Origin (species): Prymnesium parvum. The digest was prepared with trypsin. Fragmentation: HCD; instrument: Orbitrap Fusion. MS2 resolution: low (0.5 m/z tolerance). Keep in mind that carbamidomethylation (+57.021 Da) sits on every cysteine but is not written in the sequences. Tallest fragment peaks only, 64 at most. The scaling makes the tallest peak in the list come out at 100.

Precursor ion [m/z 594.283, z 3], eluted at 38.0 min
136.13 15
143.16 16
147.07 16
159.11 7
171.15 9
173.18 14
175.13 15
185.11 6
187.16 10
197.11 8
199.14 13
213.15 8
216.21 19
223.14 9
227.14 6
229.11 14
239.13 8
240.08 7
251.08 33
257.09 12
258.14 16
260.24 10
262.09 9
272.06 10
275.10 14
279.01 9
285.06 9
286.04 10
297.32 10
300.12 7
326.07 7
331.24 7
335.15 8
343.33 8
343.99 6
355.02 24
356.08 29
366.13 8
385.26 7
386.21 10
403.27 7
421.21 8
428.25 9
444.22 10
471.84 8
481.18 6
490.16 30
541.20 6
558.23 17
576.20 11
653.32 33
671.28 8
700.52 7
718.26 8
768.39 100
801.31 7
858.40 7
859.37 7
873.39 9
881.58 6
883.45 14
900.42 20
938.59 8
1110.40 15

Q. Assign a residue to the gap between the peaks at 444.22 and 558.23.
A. Here the gap is 114.01, a match for asparagine (N) with its residue mass of 114.04.

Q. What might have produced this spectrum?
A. SKNNNLGDGIDYSQQK, 99%

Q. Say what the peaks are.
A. Y immonium = 136.13; y_1+ = 147.07; b_2-NH3+ = 199.14; b_2+ = 216.21; y_2-H2O+ = 257.09; y_2-NH3+ = 258.14; y_2+ = 275.10; y_3-NH3+ = 386.21; y_3+ = 403.27; b_4+ = 444.22; y_4+ = 490.16; b_5-NH3+ = 541.20; b_5+ = 558.23; y_5+ = 653.32; b_6+ = 671.28; y_6+ = 768.39; b_9+ = 900.42; y_10+ = 1110.40

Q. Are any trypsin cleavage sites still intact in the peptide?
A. It contains 1, located after K2.

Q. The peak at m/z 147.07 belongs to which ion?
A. For m/z 147.07, the assignment is y_1+: the last residue (K), charge 1+.

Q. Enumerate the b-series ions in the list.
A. b2, b4, b5, b6 and b9.